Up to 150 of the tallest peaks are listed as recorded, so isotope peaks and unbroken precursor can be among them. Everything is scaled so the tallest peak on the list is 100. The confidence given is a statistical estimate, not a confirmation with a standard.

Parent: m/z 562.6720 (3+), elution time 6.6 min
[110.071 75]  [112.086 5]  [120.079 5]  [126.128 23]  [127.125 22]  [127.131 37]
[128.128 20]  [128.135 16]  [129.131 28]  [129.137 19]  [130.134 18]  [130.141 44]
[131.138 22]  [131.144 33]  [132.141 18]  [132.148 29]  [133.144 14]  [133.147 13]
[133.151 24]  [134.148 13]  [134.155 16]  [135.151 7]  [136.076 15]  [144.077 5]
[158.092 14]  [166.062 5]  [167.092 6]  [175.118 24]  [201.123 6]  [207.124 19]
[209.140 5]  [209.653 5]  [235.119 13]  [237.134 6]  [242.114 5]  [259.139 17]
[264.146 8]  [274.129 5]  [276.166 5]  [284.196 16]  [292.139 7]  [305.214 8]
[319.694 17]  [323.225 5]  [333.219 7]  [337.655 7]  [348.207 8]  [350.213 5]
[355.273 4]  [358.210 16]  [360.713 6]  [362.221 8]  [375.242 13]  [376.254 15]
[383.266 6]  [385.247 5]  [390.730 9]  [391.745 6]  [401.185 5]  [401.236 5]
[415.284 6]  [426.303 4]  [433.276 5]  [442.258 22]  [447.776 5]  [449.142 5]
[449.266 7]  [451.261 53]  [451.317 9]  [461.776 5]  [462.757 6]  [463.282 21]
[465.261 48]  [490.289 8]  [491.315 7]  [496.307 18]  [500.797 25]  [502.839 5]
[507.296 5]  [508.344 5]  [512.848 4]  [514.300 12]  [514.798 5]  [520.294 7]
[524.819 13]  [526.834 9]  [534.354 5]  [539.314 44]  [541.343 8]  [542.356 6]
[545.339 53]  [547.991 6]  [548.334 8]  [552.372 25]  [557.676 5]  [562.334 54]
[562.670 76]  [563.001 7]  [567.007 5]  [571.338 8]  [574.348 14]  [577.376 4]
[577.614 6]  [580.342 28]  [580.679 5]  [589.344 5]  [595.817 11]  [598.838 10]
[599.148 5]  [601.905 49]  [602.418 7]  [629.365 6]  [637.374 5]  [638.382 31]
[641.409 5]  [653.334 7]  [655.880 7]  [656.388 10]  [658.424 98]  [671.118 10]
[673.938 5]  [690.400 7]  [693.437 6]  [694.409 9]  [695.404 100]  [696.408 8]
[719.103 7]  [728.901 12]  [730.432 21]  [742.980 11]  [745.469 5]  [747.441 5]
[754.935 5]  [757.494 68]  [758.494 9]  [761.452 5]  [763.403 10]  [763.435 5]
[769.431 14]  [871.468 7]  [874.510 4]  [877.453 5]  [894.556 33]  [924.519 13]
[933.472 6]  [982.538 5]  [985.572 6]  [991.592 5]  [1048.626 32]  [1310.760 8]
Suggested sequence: (tmtpro)-AYVGPHVLAVVTR, near certain, 99%
PTMs: a TMTpro tag on the N-terminus
Precursor error: -0.4 ppm
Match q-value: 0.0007
Source protein: Polyamine-transporting ATPase 13A2 (ATP13A2, Q9NQ11)
Taxon: Homo sapiens
Neutral mass: 1684.994 Da
Stretches of unproven order: A9-V10
Peaks accounted for: 175.12 is y1 | 276.17 is y2 | 375.24 is y3 | 545.34 is y5 | 658.42 is y6 | 757.49 is y7 | 894.56 is y8 | 447.78 is y8 2+ | 991.59 is y9 | 496.31 is y9 2+ | 1048.63 is y10 | 524.82 is y10 2+ | 350.21 is y10 3+ | 574.35 is y11 2+ | 1310.76 is y12 | 655.88 is y12 2+ | 376.25 is b1 | 539.31 is b2 | 638.38 is b3 | 695.40 is b4 | 465.26 is b6 2+ | 571.34 is b8 2+ | 656.39 is b10 2+ | 158.09 is y1-NH3 | 259.14 is y2-NH3 | 358.21 is y3-NH3 | 641.41 is y6-NH3 | 747.44 is b12-H2O 2+ | 562.67 is prec 3+ | 201.12 is internal-VT | 207.12 is internal-PH-CO | 209.14 is internal-HV-CO | 235.12 is internal-PH | 237.13 is internal-HV | 284.20 is internal-VLA | 292.14 is internal-GPH | 383.27 is internal-VLAV | 110.07 is immonium H | 112.09 is immonium R-NH3 | 136.08 is immonium Y | 305.21 is intact tag | 126.13 is reporter ion | 127.13 is reporter ion | 127.13 is reporter ion | 128.13 is reporter ion | 128.14 is reporter ion | 129.13 is reporter ion | 129.14 is reporter ion | 130.13 is reporter ion | 130.14 is reporter ion | 131.14 is reporter ion | 131.14 is reporter ion | 132.14 is reporter ion | 132.15 is reporter ion | 133.14 is reporter ion | 133.15 is reporter ion | 133.15 is reporter ion | 134.15 is reporter ion | 134.16 is reporter ion | 135.15 is reporter ion | 563.00 is prec 3+ isotope | 696.41 is b4 isotope | 758.49 is y7 isotope

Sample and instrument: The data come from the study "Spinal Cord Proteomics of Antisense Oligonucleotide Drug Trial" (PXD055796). This one is from Homo sapiens. Conditions of this sample: run type: fraction series; material: spinal cord tissue; extract: high-pH reversed-phase peptide fraction; fraction: 23. The enzyme used for digestion was trypsin. The measurements used Orbitrap Astral as the mass spectrometer and HCD for fragmentation.